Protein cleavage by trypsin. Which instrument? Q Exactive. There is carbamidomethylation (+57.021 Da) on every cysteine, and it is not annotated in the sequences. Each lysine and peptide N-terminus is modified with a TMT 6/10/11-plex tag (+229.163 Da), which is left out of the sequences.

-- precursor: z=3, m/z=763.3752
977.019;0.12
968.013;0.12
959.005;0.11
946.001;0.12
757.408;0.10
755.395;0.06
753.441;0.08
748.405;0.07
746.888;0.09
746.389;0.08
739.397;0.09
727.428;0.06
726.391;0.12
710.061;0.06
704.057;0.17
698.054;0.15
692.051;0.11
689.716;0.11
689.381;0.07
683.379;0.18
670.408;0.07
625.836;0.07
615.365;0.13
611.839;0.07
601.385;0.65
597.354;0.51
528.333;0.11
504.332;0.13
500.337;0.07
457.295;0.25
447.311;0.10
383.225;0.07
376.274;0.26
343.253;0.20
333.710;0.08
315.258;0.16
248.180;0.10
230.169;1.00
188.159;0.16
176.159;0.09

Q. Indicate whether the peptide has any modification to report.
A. Yes, the peptide bears phosphorylation on S4 and phosphorylation on S13.

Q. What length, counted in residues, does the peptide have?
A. It contains 17 residues.

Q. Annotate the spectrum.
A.
376.274  y1
447.311  y2
504.332  y3
601.385  y4
343.253  b1
457.295  b2
528.333  b3
670.408  y5-98
748.405  y13-98^2
597.354  b4-98
625.836  b10-98^2
315.258  a1
500.337  a3
230.169  cleaved tag

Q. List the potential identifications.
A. LNAS(ph)PAAREEATS(ph)PGAK
Confidence in the match: fairly high, 95%

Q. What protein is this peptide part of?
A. Transcription factor 20 (TCF20, Q9UGU0), residues 571 to 587.

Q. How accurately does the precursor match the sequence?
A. Referenced to the computed m/z of 763.3745, the error is +0.9 ppm.

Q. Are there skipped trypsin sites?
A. After R8; 1 in total.